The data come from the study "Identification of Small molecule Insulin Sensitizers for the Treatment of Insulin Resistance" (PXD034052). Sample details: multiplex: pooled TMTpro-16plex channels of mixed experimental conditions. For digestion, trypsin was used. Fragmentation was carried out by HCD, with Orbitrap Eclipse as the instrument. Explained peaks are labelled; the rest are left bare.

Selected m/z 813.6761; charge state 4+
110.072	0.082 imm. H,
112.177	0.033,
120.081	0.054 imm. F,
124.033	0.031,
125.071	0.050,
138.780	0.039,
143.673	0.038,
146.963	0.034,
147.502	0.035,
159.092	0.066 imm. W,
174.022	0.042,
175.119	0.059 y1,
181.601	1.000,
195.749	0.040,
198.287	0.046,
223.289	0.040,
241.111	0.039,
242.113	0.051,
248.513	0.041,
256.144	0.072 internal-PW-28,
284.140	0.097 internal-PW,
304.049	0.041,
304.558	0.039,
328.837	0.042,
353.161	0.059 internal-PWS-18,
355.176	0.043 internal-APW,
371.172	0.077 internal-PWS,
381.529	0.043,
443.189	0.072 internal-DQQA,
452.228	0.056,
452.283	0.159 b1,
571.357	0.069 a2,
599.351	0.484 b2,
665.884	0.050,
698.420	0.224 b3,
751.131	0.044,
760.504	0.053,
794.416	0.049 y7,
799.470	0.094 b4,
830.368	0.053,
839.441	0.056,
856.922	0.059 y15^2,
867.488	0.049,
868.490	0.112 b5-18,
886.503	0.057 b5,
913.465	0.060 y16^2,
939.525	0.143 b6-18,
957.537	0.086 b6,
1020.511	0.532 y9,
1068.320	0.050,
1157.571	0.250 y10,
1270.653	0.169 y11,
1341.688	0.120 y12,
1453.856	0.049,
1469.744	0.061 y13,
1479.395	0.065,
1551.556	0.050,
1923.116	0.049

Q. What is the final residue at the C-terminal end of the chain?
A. It is arginine (R).

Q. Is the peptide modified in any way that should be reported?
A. Yes, the peptide bears a TMTpro tag on the N-terminus.

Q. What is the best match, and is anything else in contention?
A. (tmtpro)-FFVTSAPWSVIDQQAIHPELNGATYR, probability 0.99

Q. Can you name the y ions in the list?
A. y1, y7, y9, y10, y11, y12, y13, y15 and y16.